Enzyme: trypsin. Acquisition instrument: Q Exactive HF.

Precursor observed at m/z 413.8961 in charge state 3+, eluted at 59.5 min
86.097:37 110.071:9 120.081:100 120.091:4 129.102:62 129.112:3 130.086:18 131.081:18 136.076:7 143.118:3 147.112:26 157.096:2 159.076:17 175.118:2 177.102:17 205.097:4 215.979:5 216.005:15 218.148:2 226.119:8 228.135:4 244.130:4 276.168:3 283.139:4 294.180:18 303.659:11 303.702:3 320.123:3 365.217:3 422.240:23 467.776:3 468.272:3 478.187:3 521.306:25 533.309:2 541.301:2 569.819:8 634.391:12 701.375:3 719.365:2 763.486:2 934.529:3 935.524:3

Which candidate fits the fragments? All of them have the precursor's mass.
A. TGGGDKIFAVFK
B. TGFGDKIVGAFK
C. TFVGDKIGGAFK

Option: B; peptide: TGFGDKIVGAFK. Series b and y, matched ions: 5 for A, 13 for B and 5 for C.

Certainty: near certain
Assigned peaks:
immonium L/I	86.097
immonium F	120.081
y1-H2O	129.102
y1-NH3	130.086
a2	131.081
y1	147.112
VG internal	157.096
b2	159.076
GF-CO internal	177.102
GF internal	205.097
VGA internal	228.135
DK internal	244.130
y2-H2O	276.168
y2	294.180
FGD internal	320.123
y3	365.217
y4	422.240
y9^2	467.776
b5	478.187
y5	521.306
y10^2	541.301
y11^2	569.819
y6	634.391
b7-H2O	701.375
b7	719.365
y9	934.529
y9+i	935.524